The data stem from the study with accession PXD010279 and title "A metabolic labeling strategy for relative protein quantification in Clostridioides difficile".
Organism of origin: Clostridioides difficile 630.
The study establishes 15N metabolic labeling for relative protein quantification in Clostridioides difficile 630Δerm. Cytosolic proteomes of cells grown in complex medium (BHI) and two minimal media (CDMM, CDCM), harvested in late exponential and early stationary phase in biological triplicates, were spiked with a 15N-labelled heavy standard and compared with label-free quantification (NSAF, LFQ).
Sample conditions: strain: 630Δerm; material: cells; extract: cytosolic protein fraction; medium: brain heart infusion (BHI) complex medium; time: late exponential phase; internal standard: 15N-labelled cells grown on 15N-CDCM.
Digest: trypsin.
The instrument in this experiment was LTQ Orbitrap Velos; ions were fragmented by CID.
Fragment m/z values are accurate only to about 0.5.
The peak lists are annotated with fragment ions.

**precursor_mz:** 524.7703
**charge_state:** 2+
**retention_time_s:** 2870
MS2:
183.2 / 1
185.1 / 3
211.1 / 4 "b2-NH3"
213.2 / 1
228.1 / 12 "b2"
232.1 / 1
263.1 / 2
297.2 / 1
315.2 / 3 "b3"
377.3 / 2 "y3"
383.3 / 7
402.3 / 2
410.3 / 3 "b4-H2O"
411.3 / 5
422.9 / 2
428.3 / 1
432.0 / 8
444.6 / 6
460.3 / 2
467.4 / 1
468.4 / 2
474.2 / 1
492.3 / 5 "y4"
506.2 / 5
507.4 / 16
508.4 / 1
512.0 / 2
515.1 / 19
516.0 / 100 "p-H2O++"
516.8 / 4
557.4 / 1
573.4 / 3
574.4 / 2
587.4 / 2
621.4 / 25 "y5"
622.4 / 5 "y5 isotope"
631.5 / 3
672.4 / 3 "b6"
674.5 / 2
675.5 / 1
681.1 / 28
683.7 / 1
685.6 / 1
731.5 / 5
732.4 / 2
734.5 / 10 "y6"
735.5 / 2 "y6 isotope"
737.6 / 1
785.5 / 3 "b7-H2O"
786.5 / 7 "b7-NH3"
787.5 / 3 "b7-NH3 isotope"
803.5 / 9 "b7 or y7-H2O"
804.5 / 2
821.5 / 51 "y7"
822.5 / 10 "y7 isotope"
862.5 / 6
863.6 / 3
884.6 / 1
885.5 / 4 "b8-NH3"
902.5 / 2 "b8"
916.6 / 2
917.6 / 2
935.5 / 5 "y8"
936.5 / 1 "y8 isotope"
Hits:
- LNSIEDMVK - 0.99
Calculated monoisotopic mass: 1047.5270 Da
Intensity explained: 62%
Backbone bonds with an ion: 7 of 8
Protein: Tagatose-6-phosphate kinase (fruK, Q185E1)
Organism: Clostridioides difficile
Residues whose order the peaks leave open: M7-V8